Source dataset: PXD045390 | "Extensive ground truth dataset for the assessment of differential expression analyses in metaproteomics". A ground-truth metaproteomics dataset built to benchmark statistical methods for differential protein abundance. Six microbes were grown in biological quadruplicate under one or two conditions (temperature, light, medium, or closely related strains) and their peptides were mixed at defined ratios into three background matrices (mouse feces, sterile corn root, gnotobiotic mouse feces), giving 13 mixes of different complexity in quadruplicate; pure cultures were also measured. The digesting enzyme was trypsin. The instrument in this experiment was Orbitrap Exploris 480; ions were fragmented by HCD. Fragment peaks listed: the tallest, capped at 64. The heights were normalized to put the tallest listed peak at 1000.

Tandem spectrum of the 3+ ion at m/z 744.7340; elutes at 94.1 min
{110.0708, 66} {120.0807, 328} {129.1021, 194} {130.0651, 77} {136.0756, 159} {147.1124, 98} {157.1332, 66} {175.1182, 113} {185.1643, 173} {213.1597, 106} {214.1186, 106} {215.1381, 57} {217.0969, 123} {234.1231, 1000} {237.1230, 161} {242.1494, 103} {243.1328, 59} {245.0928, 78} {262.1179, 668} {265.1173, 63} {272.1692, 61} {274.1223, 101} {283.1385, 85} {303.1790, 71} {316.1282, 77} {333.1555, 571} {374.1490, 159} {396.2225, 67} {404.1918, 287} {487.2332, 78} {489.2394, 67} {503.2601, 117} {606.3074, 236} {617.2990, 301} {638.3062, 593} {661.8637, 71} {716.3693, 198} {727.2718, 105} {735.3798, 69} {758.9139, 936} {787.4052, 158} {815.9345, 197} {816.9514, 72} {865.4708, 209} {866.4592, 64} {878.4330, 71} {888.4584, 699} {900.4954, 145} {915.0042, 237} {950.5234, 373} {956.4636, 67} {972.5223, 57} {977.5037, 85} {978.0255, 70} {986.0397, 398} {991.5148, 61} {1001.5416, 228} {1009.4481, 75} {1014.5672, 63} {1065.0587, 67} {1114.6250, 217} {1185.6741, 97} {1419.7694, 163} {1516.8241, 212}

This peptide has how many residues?
A total of 22 residues.

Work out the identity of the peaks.
immonium H at 110.0708, immonium F at 120.0807, y1 at 175.1182, int(VN) at 214.1186, int(TI) at 215.1381, a2 at 234.1231, int(AAV) at 242.1494, b2-NH3 at 245.0928, b2 at 262.1179, y2 at 303.1790, b3-NH3 at 316.1282, b3 at 333.1555, b4 at 404.1918, y4 at 489.2394, b5 at 503.2601, y6 at 617.2990, y13++ at 661.8637, b7 at 716.3693, b15++ at 758.9139, y8 at 787.4052, y16++ at 815.9345, y17++ at 865.4708, y9 at 900.4954, y18++ at 915.0042, y19++ at 950.5234, y20++ at 986.0397, y11 at 1114.6250, y14 at 1419.7694, b15 at 1516.8241

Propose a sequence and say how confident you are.
NFAAVVNPPHATILAVGAGEQR (confident)